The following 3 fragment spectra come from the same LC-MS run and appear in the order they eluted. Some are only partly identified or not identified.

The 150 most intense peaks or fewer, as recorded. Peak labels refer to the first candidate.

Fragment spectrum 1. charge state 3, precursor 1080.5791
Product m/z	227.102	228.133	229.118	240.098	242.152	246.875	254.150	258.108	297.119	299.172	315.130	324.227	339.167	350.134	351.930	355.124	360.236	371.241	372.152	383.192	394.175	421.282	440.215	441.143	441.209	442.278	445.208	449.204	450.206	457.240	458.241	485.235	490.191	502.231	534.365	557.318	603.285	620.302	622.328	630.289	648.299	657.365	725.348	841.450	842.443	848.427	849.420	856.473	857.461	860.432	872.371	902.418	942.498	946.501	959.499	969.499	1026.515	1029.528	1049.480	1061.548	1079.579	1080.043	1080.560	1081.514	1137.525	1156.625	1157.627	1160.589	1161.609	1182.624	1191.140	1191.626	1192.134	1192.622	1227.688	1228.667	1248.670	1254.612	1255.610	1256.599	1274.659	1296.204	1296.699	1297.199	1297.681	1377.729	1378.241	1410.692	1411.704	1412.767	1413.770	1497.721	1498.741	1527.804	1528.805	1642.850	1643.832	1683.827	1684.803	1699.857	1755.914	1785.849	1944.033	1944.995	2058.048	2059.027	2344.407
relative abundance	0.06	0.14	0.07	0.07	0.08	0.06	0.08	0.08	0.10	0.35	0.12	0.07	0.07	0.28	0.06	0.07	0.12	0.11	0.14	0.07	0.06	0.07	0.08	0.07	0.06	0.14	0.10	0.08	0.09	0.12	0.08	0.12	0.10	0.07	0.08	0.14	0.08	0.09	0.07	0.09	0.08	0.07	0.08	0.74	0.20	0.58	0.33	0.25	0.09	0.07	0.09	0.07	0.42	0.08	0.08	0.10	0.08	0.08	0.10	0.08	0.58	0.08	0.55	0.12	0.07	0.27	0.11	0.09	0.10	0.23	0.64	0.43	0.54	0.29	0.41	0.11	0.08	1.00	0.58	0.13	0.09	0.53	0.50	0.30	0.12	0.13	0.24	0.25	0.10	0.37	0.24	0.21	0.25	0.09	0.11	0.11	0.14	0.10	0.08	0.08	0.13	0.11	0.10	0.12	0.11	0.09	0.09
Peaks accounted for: 442.278 = y(4), 657.365 = y(6) +NT, 841.450 = y(8) +PS, 942.498 = y(9) +T, 1156.625 = y(11) +TL, 1227.688 = y(12) +A, 1412.767 = y(14) +GK, 1527.804 = y(15) +D, 1642.850 = y(16) +D, 1755.914 = y(17) +L, 1944.033 = y(19) +ST, 2058.048 = y(20) +N, 1029.528 = y(20)++, 1191.140 = y(23)++ +PLL, 1296.204 = y(25)++ +PL, 1377.729 = y(26)++ +Y, 315.130 = b(3) +GEQ, 372.152 = b(4) +G, 485.235 = b(5) +L, 648.299 = b(6) +Y, 1182.624 = y(23)-NH3++, 297.119 = b(3)-H2O, 355.124 = b(4)-NH3, 630.289 = b(6)-H2O, 457.240 = a(5), 620.302 = a(6), 299.172 = internal QGL, 324.227 = internal LPL, 421.282 = internal PLPL, 534.365 = internal PLPLL, 1157.627 = y(11) isotope, 1296.699 = y(25)++ isotope, 1297.199 = y(25)++ 2nd isotope, 1378.241 = y(26)++ isotope, 1413.770 = y(14) isotope, 1528.805 = y(15) isotope
Proposed sequence: GEQGLYPLPLLNSTLDDGKATLTPSNTPLGR at M+1
Confidence: 0.99
Modifications: none; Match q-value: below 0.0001; Residues whose order the peaks leave open: G1-Q3, P7-L8, P9-L11, S13-T14, G18-K19, T21-L22, P24-S25, N26-T27, P28-R31

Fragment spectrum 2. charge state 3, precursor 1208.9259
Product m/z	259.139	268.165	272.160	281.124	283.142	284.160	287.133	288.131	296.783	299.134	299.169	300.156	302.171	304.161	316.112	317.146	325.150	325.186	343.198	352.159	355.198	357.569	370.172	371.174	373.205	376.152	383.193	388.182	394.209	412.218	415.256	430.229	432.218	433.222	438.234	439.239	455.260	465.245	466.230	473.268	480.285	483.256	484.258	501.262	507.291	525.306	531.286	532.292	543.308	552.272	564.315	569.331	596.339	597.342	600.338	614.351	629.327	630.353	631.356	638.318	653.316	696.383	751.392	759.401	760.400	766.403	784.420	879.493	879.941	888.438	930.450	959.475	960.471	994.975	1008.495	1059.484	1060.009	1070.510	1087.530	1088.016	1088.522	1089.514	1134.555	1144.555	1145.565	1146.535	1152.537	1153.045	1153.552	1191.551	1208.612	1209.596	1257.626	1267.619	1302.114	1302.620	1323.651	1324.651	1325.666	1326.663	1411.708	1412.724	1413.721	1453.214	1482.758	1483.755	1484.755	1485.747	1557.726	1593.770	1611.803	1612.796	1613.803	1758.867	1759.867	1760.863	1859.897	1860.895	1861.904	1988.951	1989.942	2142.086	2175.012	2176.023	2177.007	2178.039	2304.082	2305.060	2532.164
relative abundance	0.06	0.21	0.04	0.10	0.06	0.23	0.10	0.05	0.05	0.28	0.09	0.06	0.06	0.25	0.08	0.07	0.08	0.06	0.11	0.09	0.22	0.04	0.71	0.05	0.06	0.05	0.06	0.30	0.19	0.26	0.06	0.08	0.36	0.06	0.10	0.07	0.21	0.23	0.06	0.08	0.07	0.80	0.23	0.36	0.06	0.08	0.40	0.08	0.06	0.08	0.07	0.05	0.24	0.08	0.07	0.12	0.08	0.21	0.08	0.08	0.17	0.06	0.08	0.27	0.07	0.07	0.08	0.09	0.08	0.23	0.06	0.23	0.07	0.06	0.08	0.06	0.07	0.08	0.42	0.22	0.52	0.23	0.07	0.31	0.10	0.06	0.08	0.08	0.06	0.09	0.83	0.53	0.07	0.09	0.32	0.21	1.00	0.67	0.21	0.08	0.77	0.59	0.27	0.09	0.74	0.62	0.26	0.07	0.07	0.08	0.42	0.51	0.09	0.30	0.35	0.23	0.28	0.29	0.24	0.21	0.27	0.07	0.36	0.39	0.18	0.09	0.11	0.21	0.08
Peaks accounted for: none
Proposed sequence: unassigned

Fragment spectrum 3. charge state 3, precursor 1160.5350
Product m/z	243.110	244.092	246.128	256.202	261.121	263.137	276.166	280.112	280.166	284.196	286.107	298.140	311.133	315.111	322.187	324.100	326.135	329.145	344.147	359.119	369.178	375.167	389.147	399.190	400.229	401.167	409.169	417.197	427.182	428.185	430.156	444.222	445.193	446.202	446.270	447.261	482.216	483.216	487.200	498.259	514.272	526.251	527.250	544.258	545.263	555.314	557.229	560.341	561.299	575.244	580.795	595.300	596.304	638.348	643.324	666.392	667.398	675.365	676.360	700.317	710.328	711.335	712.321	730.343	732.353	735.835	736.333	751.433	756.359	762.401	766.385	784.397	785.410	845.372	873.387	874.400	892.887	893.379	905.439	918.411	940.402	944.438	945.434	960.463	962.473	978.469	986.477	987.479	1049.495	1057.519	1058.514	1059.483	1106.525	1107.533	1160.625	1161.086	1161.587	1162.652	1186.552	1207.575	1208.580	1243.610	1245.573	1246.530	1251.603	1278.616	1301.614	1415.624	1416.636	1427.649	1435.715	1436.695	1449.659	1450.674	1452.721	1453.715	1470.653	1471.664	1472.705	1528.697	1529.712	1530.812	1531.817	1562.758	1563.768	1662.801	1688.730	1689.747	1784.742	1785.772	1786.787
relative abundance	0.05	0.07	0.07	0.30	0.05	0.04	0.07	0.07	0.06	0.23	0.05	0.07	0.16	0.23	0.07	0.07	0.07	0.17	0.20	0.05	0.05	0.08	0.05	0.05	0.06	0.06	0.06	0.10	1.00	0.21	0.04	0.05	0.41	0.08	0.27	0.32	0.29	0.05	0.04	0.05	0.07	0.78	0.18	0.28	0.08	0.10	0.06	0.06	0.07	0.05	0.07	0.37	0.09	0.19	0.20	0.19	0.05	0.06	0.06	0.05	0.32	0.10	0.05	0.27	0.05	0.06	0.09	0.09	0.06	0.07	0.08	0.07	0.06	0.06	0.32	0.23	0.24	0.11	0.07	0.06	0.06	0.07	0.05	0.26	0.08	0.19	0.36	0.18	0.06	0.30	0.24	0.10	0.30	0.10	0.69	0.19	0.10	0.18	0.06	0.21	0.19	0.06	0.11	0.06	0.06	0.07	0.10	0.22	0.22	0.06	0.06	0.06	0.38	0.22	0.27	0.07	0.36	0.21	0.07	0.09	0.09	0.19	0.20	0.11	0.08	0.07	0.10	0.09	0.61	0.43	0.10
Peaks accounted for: 400.229 = y(3) +PQR, 514.272 = y(4) +N, 643.324 = y(5) +E, 730.343 = y(6) +S, 845.372 = y(7) +D, 944.438 = y(8) +V, 1059.483 = y(9) +D, 1245.573 = y(10) +W, 1470.653 = y(13) +PGA, 735.835 = y(13)++, 1784.742 = y(16) +PGC[+57.0215], 892.887 = y(16)++, 284.196 = b(2) +[+57.0215]-IL, 447.261 = b(3) +Y, 560.341 = b(4) +L, 675.365 = b(5) +D, 762.401 = b(6) +S, 978.469 = b(8) +SE, 1251.603 = b(10) +IC[+57.0215], 960.463 = b(8)-H2O, 256.202 = a(2), 315.111 = internal PGC[+57.0215], 417.197 = internal SSEI, 736.333 = y(13)++ isotope, 945.434 = y(8) isotope, 1471.664 = y(13) isotope
Proposed sequence: [+57.0215]-ILYLDSSEIC[+57.0215]FPTVPGC[+57.0215]PGAWDVDSENPQR
Confidence: 0.75
Close rivals: something else (confidence 0.25)

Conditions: In terms of species, the sample is from Homo sapiens. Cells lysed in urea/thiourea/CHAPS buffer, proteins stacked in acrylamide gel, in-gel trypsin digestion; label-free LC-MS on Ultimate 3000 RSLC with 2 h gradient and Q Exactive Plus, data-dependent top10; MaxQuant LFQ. Sample conditions: strain: SW1710; material: cultured cells; genotype: HDAC5 overexpression (lentiviral); health: urothelial carcinoma; medium: DMEM GlutaMAX with 10% fetal calf serum. Protein cleavage by trypsin. Peptides were fragmented with HCD.